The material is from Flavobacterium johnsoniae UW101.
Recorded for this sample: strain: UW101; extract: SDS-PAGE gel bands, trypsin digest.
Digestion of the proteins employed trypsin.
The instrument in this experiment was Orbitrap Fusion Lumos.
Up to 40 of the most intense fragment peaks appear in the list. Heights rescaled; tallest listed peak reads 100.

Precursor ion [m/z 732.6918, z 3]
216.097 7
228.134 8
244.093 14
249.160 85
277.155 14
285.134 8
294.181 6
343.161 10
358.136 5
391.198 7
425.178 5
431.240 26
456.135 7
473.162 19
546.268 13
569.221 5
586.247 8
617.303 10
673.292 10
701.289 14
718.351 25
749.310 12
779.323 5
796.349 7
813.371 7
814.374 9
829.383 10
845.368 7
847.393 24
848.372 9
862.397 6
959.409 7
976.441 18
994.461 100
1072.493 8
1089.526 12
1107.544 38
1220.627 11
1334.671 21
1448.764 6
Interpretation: YINENDINLIFETADHFK
ID confidence: firm
Other possibilities: none in contention
Mods: none
Calculated monoisotopic mass: 2195.0535 Da
Intensity explained: 86%
Source protein: Aspartate carbamoyltransferase catalytic subunit (pyrB, A5FB79)
Matched peaks:
mz,ion
994.461,y8
249.160,a2
1107.544,y9
431.240,y3
718.351,y6
847.393,y7
1334.671,y11
473.162,int(NEND)
976.441,b8
277.155,b2
244.093,int(NE)
546.268,y4
1089.526,b9
749.310,b6
1220.627,y10
829.383,y7-H2O
617.303,y5
343.161,int(NDI)
228.134,int(IN)
285.134,int(HF)
1072.493,b9-NH3
959.409,b8-NH3
216.097,int(NE-CO)
391.198,b3
845.368,b7-NH3
294.181,y2
862.397,b7
358.136,int(NEN)
425.178,int(TADH)